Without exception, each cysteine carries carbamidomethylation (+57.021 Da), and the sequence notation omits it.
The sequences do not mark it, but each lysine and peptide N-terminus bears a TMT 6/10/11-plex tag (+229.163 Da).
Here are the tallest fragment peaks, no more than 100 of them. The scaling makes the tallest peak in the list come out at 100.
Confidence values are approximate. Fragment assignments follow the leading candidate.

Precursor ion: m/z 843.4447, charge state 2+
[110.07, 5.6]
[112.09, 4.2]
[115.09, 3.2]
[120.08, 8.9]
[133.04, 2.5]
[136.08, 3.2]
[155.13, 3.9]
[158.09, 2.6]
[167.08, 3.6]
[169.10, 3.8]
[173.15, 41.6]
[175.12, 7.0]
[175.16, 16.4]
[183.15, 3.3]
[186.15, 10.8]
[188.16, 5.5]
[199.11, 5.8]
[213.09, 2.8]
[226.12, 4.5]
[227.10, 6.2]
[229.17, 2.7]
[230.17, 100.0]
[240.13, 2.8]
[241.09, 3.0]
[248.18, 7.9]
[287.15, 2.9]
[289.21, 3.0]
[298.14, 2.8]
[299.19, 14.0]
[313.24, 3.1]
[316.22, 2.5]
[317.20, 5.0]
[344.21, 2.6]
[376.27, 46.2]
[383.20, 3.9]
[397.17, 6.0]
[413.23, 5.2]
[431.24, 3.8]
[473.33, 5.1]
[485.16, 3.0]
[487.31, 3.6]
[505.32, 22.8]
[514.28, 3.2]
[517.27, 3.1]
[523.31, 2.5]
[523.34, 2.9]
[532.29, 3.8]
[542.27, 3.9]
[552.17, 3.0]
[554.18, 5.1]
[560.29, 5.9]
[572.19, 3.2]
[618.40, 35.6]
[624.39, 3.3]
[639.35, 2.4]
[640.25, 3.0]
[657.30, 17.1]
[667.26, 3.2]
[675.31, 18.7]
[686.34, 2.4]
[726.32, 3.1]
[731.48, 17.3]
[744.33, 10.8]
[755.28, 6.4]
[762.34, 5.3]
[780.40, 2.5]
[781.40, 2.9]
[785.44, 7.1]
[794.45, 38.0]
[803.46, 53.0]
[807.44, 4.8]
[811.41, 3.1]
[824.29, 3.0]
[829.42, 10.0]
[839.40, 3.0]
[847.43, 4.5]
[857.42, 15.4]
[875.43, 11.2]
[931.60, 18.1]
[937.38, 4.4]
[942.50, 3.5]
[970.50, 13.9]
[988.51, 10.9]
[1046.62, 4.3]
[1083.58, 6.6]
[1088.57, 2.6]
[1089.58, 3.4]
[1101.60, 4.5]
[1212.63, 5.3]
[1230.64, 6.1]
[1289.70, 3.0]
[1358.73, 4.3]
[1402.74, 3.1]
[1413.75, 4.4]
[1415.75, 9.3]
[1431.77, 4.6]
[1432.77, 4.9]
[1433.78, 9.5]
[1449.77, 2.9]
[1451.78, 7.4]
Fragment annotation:
- intact tag, 230.17
- y1+, 376.27
- b1+, 397.17
- b2-H3PO4+, 413.23
- y2-H2O+, 487.31
- y2+, 505.32
- b3-H3PO4+, 542.27
- y3+, 618.40
- b3+, 640.25
- b4-H3PO4+, 657.30
- y4+, 731.48
- b5-H3PO4+, 744.33
- b4+, 755.28
- precursor-H3PO4++, 794.45
- b5-H2O+, 824.29
- b6-H3PO4+, 857.42
- y6+, 931.60
- b6-H2O+, 937.38
- b7-H3PO4+, 970.50
- y7+, 1046.62
- b8-H3PO4+, 1083.58
- b9-H3PO4+, 1212.63
- y9+, 1289.70
Interpretation: S[+79.9663]NEDSLILEK [99%]
Theoretical neutral mass: 1684.8690 Da; Error: +3.4 ppm; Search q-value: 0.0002; Organism: Homo sapiens; Neutral mass: 1684.875 Da

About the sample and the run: Source organism: Homo sapiens. Sample details: strain: HuCCT1; material: biliary tract cancer cells; extract: IMAC phosphopeptide enrichment. The enzyme used for digestion was trypsin. The spectra were recorded on Q Exactive.